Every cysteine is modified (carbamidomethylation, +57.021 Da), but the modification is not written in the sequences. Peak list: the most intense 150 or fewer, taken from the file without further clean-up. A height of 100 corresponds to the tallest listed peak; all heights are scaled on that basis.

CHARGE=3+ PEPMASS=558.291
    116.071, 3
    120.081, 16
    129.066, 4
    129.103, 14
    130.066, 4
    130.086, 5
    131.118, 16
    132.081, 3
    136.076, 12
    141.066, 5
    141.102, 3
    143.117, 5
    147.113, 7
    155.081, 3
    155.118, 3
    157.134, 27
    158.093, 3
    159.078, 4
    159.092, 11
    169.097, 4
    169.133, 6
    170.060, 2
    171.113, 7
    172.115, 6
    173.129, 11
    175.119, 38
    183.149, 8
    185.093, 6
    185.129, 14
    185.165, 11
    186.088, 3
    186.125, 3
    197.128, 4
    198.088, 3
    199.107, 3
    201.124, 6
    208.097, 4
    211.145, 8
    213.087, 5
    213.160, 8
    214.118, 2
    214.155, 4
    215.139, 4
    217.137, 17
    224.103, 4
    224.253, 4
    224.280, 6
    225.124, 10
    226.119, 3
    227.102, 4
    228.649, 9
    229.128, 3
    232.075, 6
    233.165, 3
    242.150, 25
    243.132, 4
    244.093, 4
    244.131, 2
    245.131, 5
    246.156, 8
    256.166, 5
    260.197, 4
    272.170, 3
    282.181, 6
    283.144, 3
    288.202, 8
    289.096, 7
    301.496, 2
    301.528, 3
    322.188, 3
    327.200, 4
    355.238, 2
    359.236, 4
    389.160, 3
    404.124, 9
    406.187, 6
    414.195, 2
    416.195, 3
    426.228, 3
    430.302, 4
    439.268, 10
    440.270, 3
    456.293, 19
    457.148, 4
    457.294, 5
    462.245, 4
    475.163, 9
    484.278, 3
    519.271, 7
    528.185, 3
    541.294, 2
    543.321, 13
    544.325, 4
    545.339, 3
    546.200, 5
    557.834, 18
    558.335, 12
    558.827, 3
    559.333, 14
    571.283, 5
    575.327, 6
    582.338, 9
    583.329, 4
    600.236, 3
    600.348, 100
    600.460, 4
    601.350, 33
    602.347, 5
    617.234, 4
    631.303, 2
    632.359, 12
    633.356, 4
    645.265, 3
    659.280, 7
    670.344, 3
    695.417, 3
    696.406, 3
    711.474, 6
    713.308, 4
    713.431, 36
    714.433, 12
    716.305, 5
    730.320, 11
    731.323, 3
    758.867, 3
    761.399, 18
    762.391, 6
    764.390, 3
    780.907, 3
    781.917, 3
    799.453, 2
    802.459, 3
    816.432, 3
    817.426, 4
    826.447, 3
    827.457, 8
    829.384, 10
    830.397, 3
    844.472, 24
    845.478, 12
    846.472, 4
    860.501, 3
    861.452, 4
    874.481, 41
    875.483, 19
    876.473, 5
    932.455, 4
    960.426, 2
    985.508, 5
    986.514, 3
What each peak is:
- 175.12: y1 +R
- 246.16: y2 +A
- 359.24: y3 +L
- 456.29: y4 +P
- 228.65: y4++
- 543.32: y5 +S
- 272.17: y5++
- 600.35: y6 +G
- 713.43: y7 +I
- 844.47: y8 +M
- 185.13: b2 +AI
- 256.17: b3 +A
- 416.20: b4 +C
- 659.28: b7 +GAD
- 730.32: b8 +A
- 829.38: b9 +V
- 960.43: b10 +M
- 158.09: y1-NH3
- 229.13: y2-NH3
- 439.27: y4-NH3
- 582.34: y6-H2O
- 583.33: y6-NH3
- 695.42: y7-H2O
- 696.41: y7-NH3
- 827.46: y8-NH3
- 157.13: a2
- 129.07: int(GA)
- 143.12: int(AV-CO)
- 171.11: int(AV)
- 183.15: int(PL-CO)
- 185.09: int(SP)
- 211.15: int(PL)
- 217.14: int(MI-CO)
- 232.08: int(AC)
- 244.09: int(GAD)
- 245.13: int(MI)
- 282.18: int(PLA)
- 289.10: int(ACG)
- 404.12: int(CGAD)
- 440.27: y4-NH3 M+1
- 457.29: y4 M+1
- 544.33: y5 M+1
- 601.35: y6 M+1
- 714.43: y7 M+1
- 731.32: b8 M+1
- 845.48: y8 M+1
Peptide matches:
1. AIACGADAVMIGSPLAR | 99%
Mods: only the fixed ones
Elemental formula: C70H121N21O22S2
Calculated monoisotopic mass: 1671.8436 Da
Intensity explained: 47%
Neutral mass: 1671.851 Da

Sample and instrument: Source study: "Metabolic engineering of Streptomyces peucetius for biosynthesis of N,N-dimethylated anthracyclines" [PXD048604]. The sample analysed here came from Streptomyces peucetius subsp. caesius. The digestion used trypsin. Which instrument and fragmentation? Q Exactive HF and HCD.